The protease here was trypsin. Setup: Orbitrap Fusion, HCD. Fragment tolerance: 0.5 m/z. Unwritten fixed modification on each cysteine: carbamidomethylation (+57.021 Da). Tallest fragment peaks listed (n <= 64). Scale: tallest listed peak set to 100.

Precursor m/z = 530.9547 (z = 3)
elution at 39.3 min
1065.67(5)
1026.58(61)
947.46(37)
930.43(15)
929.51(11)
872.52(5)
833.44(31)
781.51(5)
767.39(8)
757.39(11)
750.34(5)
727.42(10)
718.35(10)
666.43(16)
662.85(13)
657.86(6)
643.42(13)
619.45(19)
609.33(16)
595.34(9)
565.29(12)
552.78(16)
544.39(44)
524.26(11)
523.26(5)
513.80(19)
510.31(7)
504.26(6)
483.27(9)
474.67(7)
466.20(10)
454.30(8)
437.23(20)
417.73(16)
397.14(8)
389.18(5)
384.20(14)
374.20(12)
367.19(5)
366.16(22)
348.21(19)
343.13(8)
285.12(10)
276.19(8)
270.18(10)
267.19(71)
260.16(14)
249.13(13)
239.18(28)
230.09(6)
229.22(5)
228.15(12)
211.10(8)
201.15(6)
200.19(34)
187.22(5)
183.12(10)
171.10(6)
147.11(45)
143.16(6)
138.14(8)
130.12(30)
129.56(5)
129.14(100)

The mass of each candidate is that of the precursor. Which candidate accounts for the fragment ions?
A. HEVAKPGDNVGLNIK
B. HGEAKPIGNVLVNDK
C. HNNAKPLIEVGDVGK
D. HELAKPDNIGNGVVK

A, sequence HEVAKPGDNVGLNIK. Matched b and y ions by option: 25 for A, 4 for B, 9 for C and 6 for D.

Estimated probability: 99%
Assignments:
- 129.14: y1-H2O
- 267.19: b2
- 1026.58: y10
- 147.11: y1
- 544.39: y5
- 239.18: a2
- 366.16: b3
- 437.23: b4
- 513.80: y10^2
- 348.21: b3-H2O
- 552.78: b11^2
- 666.43: b13^2
- 609.33: b12^2
- 417.73: b8^2
- 930.43: b9-H2O
- 260.16: y2
- 249.13: b2-H2O
- 643.42: y6
- 662.85: y13^2
- 374.20: y3
- 565.29: b5
- 757.39: y7
- 929.51: y9
- 524.26: b10^2
- 727.42: y14^2
- 466.20: b9-NH3^2 or b9-H2O^2
- 474.67: b9^2
- 872.52: y8
- 367.19: b3 M+1